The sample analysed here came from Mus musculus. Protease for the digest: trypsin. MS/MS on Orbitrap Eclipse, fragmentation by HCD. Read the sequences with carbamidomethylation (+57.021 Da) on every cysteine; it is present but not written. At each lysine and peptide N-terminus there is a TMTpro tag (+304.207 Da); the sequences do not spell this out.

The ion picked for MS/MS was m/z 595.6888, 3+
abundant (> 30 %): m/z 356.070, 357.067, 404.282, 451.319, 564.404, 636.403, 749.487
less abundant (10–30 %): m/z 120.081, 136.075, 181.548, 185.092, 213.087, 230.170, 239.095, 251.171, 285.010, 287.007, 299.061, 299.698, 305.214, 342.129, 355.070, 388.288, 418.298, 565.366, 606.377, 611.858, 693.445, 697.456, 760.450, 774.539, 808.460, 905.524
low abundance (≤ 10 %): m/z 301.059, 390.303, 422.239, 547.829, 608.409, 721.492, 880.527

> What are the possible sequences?
LFAIMPDELK 0.99

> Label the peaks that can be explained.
{"120.081": "imm(F)", "185.092": "PD-CO internal", "213.087": "PD internal", "305.214": "cleaved tag", "342.129": "PDE internal", "390.303": "a1", "418.298": "b1", "451.319": "y1", "564.404": "y2", "565.366": "b2", "608.409": "a3", "636.403": "b3", "693.445": "y3", "721.492": "a4", "749.487": "b4", "880.527": "b5", "905.524": "y5"}